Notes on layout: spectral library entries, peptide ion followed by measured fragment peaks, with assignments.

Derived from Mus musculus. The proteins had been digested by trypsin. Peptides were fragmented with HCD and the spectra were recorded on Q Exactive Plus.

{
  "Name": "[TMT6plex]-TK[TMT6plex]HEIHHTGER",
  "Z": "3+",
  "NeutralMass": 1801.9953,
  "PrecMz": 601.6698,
  "msms": [[107.967, 179], [110.071, 1000, "imm(H)"], [112.087, 66, "imm(R-NH3)"], [113.071, 65], [156.122, 155], [157.132, 107], [158.092, 103, "y1-NH3"], [158.129, 74], [158.963, 191], [159.132, 90], [164.920, 162], [173.149, 95], [175.118, 764, "y1"], [175.156, 81], [188.159, 87], [230.169, 719, "whole tag"], [239.113, 160, "internal HT"], [247.195, 86], [248.179, 365], [258.098, 64], [262.207, 121], [275.124, 112, "internal HH"], [300.147, 96, "y5++"], [304.137, 248], [330.742, 77], [331.216, 82, "b1"], [344.740, 127, "b2++"], [361.181, 81, "y3"], [368.677, 136, "y6++"], [399.272, 141], [413.269, 183, "b3++"], [425.175, 72, "internal HTGE"], [425.219, 60, "y7++"], [426.185, 153], [429.193, 122], [459.311, 72], [461.278, 82], [462.229, 249, "y4"], [463.794, 190], [477.790, 747, "b4++"], [520.335, 87], [534.332, 179, "b5++"], [543.632, 72], [549.964, 65], [581.993, 124], [586.994, 120], [588.863, 158], [595.667, 161, "precursor-H2O+++"], [599.285, 290, "y5"], [736.345, 198, "y6"], [737.895, 62], [787.418, 84], [799.452, 64], [814.936, 127], [815.437, 153], [822.939, 157], [823.438, 387], [823.939, 463], [849.428, 155, "y7"], [954.571, 96, "b4"], [978.468, 68, "y8"], [1067.653, 73, "b5"], [1115.522, 89, "y9"], [1492.759, 65]]
}
Chance of being right: 99%

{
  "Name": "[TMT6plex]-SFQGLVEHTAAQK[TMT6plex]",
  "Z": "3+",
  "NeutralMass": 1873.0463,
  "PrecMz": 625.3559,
  "msms": [[101.071, 62, "imm(Q)"], [102.055, 68, "imm(E)"], [110.071, 1000, "imm(H)"], [120.081, 388, "imm(F)"], [136.075, 176], [145.076, 74], [155.081, 48], [158.092, 65], [159.091, 38], [173.149, 58], [175.118, 169], [175.156, 37], [176.159, 56], [186.152, 37], [188.159, 61], [221.102, 84, "internal HT-H2O"], [230.169, 896, "whole tag"], [239.113, 105, "internal HT"], [248.180, 384], [249.097, 43, "internal EH-H2O"], [267.108, 94, "internal EH"], [299.678, 39], [305.201, 41], [317.201, 81, "b1"], [325.178, 43], [376.274, 468, "y1"], [398.142, 40], [418.249, 77], [432.255, 45], [433.755, 97, "y6-H2O++"], [447.311, 38], [458.287, 131], [464.269, 58, "b2"], [473.327, 79], [477.322, 152], [487.305, 54, "y2-NH3"], [489.359, 46], [503.289, 45], [504.333, 174, "y2"], [531.333, 120], [540.349, 36], [564.302, 85, "b8++"], [575.370, 253, "y3"], [591.826, 42], [592.328, 112, "b3"], [593.339, 68], [600.344, 41], [605.822, 67, "b9-H2O++"], [614.827, 63, "b9++"], [619.349, 91, "precursor-H2O+++"], [619.684, 127, "precursor-NH3+++"], [630.400, 72], [641.843, 36], [646.406, 281, "y4"], [649.348, 335, "b4"], [687.420, 37], [734.438, 103, "a5"], [747.453, 214, "y5"], [762.431, 334, "b5"], [766.403, 37], [833.499, 44, "a6"], [861.500, 181, "b6"], [884.502, 42], [990.541, 226, "b7"]]
}
Chance of being right: 99%

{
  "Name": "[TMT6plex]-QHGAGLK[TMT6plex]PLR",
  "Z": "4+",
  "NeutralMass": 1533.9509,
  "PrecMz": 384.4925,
  "msms": [[110.071, 862, "imm(H)"], [112.087, 46, "imm(R-NH3)"], [115.086, 36], [116.070, 52], [143.117, 34], [158.091, 67, "y1-NH3"], [173.149, 57], [175.118, 323, "y1"], [175.156, 47], [183.148, 86, "internal PL-CO"], [188.159, 41], [211.143, 37, "internal PL"], [221.102, 18], [225.143, 37], [225.635, 300], [228.169, 28], [230.169, 702, "whole tag"], [234.149, 1000], [239.633, 121, "b2-NH3++"], [247.195, 107], [248.146, 483, "b2++"], [255.144, 83], [262.659, 34], [267.834, 34], [271.175, 63, "y2-NH3"], [272.170, 34], [276.155, 19], [276.657, 312, "b3++"], [280.219, 215], [294.215, 147], [298.178, 45], [312.175, 82, "b4++"], [313.243, 29], [330.232, 221, "a1"], [330.268, 32], [340.685, 106, "b5++"], [342.743, 34], [358.227, 543, "b1"], [368.227, 111, "y3-NH3"], [371.758, 48, "y4++"], [377.271, 39], [393.247, 33, "y9+++"], [426.805, 119], [428.300, 41, "y5++"], [440.802, 67], [455.316, 32, "internal K[TMT6plex]P"], [456.811, 289, "y6++"], [461.803, 18], [468.291, 48], [492.329, 205, "y7++"], [495.284, 46, "b2"], [497.320, 80], [497.821, 174], [500.374, 18], [520.840, 453, "y8++"], [525.832, 18], [528.369, 53, "internal GLK[TMT6plex]"], [565.342, 186], [579.799, 32], [656.425, 32], [680.364, 30, "b5"], [883.546, 43], [884.549, 52], [885.554, 65]]
}
Chance of being right: 99%